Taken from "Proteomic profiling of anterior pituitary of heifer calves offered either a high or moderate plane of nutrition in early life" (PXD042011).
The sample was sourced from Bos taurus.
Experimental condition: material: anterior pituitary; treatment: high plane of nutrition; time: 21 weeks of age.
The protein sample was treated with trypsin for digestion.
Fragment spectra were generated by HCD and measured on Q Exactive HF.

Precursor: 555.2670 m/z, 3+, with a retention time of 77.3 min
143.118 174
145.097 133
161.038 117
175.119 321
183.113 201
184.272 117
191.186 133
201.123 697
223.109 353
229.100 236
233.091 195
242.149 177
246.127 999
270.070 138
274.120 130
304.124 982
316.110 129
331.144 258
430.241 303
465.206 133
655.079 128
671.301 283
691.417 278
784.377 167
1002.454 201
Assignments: {"175.119": "y(1) +R", "671.301": "y(5)", "784.377": "y(6) +L", "1002.454": "y(8) +SM", "274.120": "b(2) +C(+57.02)L", "331.144": "b(3) +G", "246.127": "a(2)", "242.149": "internal LGA"}
Rank 1: C(+57.02)LGALFSMLHQAC(+57.02)R
Estimated confidence: probable, 90%
Runners-up: none
PTMs: carbamidomethylation on C1 and carbamidomethylation on C13
Chemical formula: C70H114N22O19S3
Explained intensity: 36%
Bond coverage: 6 of 13
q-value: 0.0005
From protein: Cytoplasmic dynein 1 heavy chain 1 (DYNC1H1, E1BDX8)
Organism: Bos taurus
Neutral mass: 1662.779 Da